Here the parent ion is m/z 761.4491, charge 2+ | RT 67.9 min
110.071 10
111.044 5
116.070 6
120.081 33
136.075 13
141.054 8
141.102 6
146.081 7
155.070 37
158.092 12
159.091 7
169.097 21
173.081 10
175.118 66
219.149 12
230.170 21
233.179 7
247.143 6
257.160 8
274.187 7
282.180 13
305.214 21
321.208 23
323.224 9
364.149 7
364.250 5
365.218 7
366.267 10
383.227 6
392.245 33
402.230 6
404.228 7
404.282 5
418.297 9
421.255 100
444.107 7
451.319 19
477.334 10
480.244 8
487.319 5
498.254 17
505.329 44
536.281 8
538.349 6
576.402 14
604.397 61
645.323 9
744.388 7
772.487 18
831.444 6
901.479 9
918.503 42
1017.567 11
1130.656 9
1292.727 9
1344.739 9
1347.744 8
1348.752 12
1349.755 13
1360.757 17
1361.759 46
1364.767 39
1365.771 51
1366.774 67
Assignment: [+304.2071]-SLVPALTDFVR
Conf.: 99%
Alternatives: none close
Mods: a TMTpro tag on the N-terminus
Monoisotopic mass: 1520.8887 Da
Explained intensity: 54%
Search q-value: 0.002
Protein's organism: Homo sapiens
Peptide ends: one end was not made by the enzyme
Peak identities: imm(F) at 120.081; internal-PA-CO at 141.102; y1-NH3 at 158.092; internal-PA at 169.097; y1 at 175.118; internal-FV-CO at 219.149; internal-FV at 247.143; y2-NH3 at 257.160; y2 at 274.187; internal-PAL at 282.180; cleaved tag at 305.214; internal-TDF at 364.149; a1 at 364.250; internal-PALT at 383.227; b1 at 392.245; y3-NH3 at 404.228; y3 at 421.255; a2 at 477.334; b2-H2O at 487.319; internal-PALTD at 498.254; b2 at 505.329; y4 at 536.281; a3 at 576.402; b3 at 604.397; internal-PALTDF at 645.323; b5 at 772.487; y8-NH3 at 901.479; y8 at 918.503; y9 at 1017.567; y10 at 1130.656

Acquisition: Sampled organism(s): Homo sapiens. The sample: strain: PC3; fraction: 17. Digestion: trypsin. Measured on Q Exactive (HCD).